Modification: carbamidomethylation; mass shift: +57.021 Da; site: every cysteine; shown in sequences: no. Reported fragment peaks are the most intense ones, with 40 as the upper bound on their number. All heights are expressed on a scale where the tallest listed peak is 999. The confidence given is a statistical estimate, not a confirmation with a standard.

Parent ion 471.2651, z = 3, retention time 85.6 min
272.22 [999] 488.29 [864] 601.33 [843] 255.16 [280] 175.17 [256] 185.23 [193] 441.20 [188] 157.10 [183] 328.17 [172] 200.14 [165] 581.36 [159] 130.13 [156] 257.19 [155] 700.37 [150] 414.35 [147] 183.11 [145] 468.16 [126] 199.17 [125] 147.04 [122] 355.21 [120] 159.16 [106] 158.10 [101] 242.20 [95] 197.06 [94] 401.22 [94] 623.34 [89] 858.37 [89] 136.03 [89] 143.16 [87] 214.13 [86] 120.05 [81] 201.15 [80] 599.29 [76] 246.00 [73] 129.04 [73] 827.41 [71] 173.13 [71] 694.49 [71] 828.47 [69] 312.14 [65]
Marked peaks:
m/z 175.17: y1
m/z 272.22: y2
m/z 401.22: y3
m/z 488.29: y4
m/z 601.33: y5
m/z 700.37: y6
m/z 858.37: y8
m/z 200.14: b2
m/z 328.17: b3
m/z 441.20: b4
m/z 157.10: y1-H2O
m/z 255.16: y2-NH3
m/z 183.11: b2-NH3
m/z 623.34: b6-H2O
m/z 312.14: b6-H2O 2+
m/z 694.49: b7-H2O
Peptide: AQQLISAVLSEPR, probability 99%
Mods: none | Formula: C61H106N18O20 | Calculated monoisotopic mass: 1410.7831 Da | Error: -6.8 ppm | Matched intensity: 65% | Backbone bonds with an ion: 10 of 12 | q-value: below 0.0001 | Measured neutral mass: 1410.773 Da | Residues whose order the peaks leave open: A1-Q2, S6-A7

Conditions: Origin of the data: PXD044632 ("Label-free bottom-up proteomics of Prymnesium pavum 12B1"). Derived from Prymnesium parvum. The sample: strain: 12B1; material: lyophilized cell pellet; extract: tryptic peptides (urea/SDS lysate). Proteolysis: trypsin. Mass spectrometer Orbitrap Fusion, fragmentation HCD. The fragment scans are low resolution (about ±0.5 m/z).